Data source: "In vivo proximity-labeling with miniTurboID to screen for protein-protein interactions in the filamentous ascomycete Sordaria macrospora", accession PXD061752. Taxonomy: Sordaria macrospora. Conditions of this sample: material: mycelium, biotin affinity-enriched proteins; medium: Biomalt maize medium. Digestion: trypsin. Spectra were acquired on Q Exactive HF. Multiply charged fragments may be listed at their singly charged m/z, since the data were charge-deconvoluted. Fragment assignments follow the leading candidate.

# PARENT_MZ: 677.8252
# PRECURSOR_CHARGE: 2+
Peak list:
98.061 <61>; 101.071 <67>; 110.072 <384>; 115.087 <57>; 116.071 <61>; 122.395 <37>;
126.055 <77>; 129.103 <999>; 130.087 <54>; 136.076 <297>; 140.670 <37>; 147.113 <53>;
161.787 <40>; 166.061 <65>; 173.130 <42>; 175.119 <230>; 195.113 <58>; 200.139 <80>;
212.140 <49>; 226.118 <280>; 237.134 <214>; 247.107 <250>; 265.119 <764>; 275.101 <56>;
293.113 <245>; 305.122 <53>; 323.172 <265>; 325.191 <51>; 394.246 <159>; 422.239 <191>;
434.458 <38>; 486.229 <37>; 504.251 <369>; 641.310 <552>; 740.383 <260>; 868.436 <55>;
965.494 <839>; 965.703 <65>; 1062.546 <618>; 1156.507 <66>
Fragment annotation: 101.071 is imm. Q, 110.072 is imm. H, 136.076 is imm. Y, 175.119 is y1, 195.113 is internal-PP, 226.118 is internal-PQ, 237.134 is internal-VH, 265.119 is a2, 275.101 is b2-H2O, 293.113 is b2, 323.172 is internal-PPQ, 422.239 is internal-PPQV, 504.251 is y5, 641.310 is y6, 740.383 is y7, 868.436 is y8, 965.494 is y9, 1062.546 is y10
Proposed peptide: EYPPQVHGNTGR, probability 99%
Molecular formula: C58H87N19O19
Calculated mass: 1353.6426 Da
Precursor error: -5.0 ppm
Intensity explained: 70%
Bonds covered: 7 of 11
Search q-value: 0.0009
Protein match: Amino acid permease/ SLC12A domain-containing protein (SMACR_09625, A0A8S8ZFP5)
Species: Sordaria macrospora
Precursor neutral mass: 1353.636 Da
Stretches of unproven order: E1-Y2, G8-G11